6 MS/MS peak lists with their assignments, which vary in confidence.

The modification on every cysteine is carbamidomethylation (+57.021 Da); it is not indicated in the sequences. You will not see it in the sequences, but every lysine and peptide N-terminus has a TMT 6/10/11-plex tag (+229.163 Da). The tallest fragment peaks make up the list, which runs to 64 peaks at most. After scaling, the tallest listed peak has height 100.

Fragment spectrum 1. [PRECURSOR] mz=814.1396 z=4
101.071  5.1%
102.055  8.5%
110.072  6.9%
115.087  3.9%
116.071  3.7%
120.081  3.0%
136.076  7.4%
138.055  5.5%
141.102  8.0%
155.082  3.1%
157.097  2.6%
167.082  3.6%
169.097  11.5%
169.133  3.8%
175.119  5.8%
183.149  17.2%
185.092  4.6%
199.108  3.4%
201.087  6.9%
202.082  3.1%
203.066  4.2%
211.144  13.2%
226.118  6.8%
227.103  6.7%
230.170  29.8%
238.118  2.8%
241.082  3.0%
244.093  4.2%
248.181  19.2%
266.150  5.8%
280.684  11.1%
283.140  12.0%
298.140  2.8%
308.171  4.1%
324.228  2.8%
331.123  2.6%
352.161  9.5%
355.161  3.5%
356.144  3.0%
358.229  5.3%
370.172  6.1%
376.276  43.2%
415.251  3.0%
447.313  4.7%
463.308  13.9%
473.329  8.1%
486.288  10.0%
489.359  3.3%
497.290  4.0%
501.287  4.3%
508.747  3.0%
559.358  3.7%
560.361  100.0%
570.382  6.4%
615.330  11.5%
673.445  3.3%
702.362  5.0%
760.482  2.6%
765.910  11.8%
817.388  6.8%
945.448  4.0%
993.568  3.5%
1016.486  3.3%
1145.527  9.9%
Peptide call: no peptide assigned

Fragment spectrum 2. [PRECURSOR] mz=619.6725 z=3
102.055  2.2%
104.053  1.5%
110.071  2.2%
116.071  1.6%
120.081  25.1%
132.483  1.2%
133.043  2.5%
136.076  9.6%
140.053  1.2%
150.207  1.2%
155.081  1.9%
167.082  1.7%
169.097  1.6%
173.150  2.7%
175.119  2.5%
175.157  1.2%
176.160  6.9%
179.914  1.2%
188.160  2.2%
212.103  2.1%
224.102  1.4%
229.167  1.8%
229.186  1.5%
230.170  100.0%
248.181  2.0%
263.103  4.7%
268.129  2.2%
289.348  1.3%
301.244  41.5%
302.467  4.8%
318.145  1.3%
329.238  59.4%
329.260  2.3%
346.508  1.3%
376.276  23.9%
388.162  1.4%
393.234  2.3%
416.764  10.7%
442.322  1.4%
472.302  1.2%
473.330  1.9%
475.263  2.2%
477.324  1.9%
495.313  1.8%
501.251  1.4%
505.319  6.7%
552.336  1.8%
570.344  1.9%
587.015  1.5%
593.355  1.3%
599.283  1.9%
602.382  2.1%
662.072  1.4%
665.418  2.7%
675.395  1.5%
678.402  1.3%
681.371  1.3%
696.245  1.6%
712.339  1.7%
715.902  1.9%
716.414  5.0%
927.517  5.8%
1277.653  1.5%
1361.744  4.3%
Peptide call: VPS[Phospho]GIFDVNSRK [high, 99%]
Monoisotopic mass: 1855.9963 Da
Protein: DENN domain-containing protein 4C (DENND4C, Q5VZ89)
Peaks accounted for:
ion	m/z
y1	376.276
y5^2	416.764
b1	329.238
y3-NH3	602.382
y4-NH3	716.414
y11-H3PO4^2	715.902
b3-H3PO4	495.313
b4-H3PO4	552.336
b5-H3PO4	665.418
b7-H3PO4	927.517
a1	301.244
precursor-H3PO4^3	587.015
int. FD	263.103
imm. F	120.081
tag ion	230.170

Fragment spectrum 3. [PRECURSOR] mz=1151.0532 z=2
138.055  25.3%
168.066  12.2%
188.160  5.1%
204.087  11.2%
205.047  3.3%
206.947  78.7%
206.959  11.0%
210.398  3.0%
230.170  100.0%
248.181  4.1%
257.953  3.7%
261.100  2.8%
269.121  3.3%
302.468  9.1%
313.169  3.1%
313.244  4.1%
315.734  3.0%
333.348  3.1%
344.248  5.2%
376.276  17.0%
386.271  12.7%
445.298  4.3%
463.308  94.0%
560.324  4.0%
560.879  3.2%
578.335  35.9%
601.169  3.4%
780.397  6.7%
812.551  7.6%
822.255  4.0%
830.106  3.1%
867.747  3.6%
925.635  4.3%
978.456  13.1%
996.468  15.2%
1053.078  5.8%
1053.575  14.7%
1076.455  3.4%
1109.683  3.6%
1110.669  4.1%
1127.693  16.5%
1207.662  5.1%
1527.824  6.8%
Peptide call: RKS[Phospho]LSDS[Phospho]ESDDSK [medium, 75%]; or RKS[Phospho]LS[Phospho]DSESDDSK [very low, 10%]; or RKS[Phospho]LSDSES[Phospho]DDSK [very low, 5%]
Same sequence; the site is what is uncertain.
Protein: Chromobox protein homolog 3 (CBX3, Q13185)
Peaks accounted for, assuming the first:
ion	m/z
y1	376.276
y2	463.308
y3	578.335
y5	780.397
b1	386.271
y2-H2O	445.298
y3-H2O	560.324
y7-H3PO4	978.456
b3-H3PO4	812.551
b4-H3PO4	925.635
b6-H3PO4	1127.693
b6-H2O	1207.662
tag ion	230.170

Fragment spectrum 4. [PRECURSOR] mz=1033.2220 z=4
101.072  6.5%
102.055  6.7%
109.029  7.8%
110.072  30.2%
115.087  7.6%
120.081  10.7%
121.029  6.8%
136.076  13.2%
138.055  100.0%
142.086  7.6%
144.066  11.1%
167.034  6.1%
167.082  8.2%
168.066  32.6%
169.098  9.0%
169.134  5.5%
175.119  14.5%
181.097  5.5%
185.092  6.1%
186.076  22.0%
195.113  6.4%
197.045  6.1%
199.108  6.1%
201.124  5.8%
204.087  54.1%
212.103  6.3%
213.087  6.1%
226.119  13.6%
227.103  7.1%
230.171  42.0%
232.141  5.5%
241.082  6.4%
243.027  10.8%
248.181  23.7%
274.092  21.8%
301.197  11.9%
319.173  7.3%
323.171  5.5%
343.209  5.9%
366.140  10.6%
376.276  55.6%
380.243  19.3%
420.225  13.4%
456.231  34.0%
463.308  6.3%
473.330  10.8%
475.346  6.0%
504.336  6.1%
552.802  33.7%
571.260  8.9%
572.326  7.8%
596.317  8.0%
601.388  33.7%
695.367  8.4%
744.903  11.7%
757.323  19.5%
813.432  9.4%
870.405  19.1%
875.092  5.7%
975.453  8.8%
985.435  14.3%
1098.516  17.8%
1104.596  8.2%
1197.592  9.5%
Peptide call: no confident match

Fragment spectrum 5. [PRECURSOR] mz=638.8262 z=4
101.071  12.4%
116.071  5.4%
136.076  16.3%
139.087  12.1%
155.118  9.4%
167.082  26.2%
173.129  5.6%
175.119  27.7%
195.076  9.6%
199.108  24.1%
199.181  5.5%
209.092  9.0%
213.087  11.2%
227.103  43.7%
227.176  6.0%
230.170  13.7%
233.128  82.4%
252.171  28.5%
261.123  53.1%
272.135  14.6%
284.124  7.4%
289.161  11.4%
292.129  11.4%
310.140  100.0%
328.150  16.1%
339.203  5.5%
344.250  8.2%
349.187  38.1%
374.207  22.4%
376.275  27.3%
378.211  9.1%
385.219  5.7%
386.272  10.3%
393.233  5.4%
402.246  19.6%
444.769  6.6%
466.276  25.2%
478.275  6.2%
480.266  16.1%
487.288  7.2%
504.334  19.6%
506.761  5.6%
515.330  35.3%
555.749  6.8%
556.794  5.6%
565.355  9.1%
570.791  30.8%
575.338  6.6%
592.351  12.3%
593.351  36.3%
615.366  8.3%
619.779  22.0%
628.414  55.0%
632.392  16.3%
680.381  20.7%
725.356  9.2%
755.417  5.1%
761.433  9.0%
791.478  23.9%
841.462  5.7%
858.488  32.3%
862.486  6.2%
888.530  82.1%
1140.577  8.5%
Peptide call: RHS[Phospho]YAGEQPETVPYLLLNR [high, 99%]
Monoisotopic mass: 2551.2787 Da
Protein: Protein FAM83B (FAM83B, Q5T0W9)
Peaks accounted for:
ion	m/z
y1	175.119
y2	289.161
y3	402.246
y4	515.330
y5	628.414
y6	791.478
y7	888.530
y7^2	444.769
b1	386.272
b7^2	555.749
b8^2	619.779
y2-NH3	272.135
y3-NH3	385.219
b3-H3PO4	592.351
b4-H3PO4	755.417
b4-H3PO4^2	378.211
b7-H3PO4^2	506.761
b8-H3PO4	1140.577
b8-H3PO4^2	570.791
int. YAG	292.129
int. PET-H2O	310.140
int. PET	328.150
int. PYL	374.207
int. PYLL	487.288
imm. Q	101.071
imm. Y	136.076
tag ion	230.170

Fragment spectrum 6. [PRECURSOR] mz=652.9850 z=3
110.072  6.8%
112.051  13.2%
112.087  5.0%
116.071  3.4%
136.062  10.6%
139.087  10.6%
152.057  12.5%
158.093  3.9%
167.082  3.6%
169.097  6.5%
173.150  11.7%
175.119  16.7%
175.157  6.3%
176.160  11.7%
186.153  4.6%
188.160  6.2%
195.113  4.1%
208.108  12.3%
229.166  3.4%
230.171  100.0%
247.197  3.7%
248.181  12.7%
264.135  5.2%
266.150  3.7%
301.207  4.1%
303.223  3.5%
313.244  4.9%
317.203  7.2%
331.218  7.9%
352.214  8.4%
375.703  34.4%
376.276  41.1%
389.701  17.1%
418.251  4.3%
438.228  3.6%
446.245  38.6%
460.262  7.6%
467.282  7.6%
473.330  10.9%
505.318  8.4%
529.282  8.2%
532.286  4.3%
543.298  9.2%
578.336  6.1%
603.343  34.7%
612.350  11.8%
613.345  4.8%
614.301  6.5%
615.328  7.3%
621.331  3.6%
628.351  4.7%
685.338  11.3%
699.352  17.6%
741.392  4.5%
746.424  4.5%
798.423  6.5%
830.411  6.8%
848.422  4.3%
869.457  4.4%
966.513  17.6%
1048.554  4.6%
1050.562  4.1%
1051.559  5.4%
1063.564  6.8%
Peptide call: SEPSS[Phospho]PPPAIASHSQR [fairly high, 90%]; or SEPS[Phospho]SPPPAIASHSQR [very low, 5%]
Same sequence; the site is what is uncertain.
Monoisotopic mass: 1955.9305 Da
Protein: Transcription factor SOX-3 (SOX3, P41225)
Peaks accounted for, assuming the first:
ion	m/z
y1	175.119
y4^2	264.135
y5	614.301
y6	685.338
y7	798.423
y8	869.457
y9	966.513
y10	1063.564
y10^2	532.286
b1	317.203
b2	446.245
b3	543.298
y1-NH3	158.093
y12-H3PO4^2	615.328
b5-H3PO4	699.352
a2	418.251
int. PPA	266.150
imm. H	110.072
imm. R-NH3	112.087
tag ion	230.171

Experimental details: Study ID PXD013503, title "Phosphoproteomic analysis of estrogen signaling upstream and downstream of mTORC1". Taxon: Homo sapiens. Spectrometer: Q Exactive.